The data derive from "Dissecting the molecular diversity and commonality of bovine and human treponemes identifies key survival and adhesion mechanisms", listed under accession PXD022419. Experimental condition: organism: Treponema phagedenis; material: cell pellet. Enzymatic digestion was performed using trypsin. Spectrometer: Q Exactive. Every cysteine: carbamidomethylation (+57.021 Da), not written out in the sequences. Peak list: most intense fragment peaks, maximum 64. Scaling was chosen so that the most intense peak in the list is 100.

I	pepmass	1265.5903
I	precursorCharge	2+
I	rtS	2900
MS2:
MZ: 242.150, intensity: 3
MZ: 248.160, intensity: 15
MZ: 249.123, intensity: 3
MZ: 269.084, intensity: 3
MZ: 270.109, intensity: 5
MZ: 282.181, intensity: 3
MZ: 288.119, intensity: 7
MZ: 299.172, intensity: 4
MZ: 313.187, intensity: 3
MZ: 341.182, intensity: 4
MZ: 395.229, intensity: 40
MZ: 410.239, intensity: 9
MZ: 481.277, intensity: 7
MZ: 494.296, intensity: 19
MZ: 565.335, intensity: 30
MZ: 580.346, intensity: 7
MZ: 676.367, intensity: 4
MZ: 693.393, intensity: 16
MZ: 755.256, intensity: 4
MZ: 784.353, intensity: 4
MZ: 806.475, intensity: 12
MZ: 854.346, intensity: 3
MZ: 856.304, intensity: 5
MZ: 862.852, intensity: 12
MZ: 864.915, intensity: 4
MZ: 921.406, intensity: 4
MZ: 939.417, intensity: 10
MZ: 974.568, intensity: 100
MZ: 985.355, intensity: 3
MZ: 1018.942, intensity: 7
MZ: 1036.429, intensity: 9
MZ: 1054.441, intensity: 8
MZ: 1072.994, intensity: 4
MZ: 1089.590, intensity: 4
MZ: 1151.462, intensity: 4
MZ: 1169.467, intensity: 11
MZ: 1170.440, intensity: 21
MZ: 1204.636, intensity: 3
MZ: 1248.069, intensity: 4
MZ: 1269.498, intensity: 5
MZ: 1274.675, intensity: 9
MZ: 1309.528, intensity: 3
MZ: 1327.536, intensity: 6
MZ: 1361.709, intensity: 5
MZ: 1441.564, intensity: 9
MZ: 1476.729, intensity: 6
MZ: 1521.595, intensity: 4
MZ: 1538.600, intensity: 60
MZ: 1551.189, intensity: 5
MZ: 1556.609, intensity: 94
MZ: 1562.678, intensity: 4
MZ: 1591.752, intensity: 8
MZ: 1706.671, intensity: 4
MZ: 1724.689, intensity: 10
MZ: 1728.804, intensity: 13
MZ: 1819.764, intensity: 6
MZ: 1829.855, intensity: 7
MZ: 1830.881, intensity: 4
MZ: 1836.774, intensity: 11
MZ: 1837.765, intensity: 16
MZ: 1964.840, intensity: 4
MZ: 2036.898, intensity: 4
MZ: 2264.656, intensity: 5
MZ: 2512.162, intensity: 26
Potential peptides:
  ESAVGQETHDDSANDPALQAVFTK, 99%
Modifications: none | Chemical formula: C106H164N30O42 | Order taken from the database: E1-A3, V4-E7, P16-A17, T23-K24
Marked peaks: 248.160 is y2+, 395.229 is y3+, 494.296 is y4+, 565.335 is y5+, 693.393 is y6+, 806.475 is y7+, 974.568 is y9+, 1089.590 is y10+, 1274.675 is y12+, 1361.709 is y13+, 1476.729 is y14+, 1591.752 is y15+, 1728.804 is y16+, 864.915 is y16++, 1829.855 is y17+, 288.119 is b3+, 939.417 is b9+, 1054.441 is b10+, 1169.467 is b11+, 1327.536 is b13+, 1441.564 is b14+, 1556.609 is b15+, 1724.689 is b17+, 862.852 is b17++, 1837.765 is b18+, 2036.898 is b20+, 1018.942 is b20++, 676.367 is y6-NH3+, 270.109 is b3-H2O+, 784.353 is b8-H2O+, 921.406 is b9-H2O+, 1036.429 is b10-H2O+, 1151.462 is b11-H2O+, 1309.528 is b13-H2O+, 1538.600 is b15-H2O+, 1706.671 is b17-H2O+, 854.346 is b17-NH3++, 1819.764 is b18-H2O+, 242.150 is int LQ, 249.123 is int FT, 282.181 is int PAL, 299.172 is int QAV, 313.187 is int ALQ, 410.239 is int PALQ, 481.277 is int PALQA, 580.346 is int PALQAV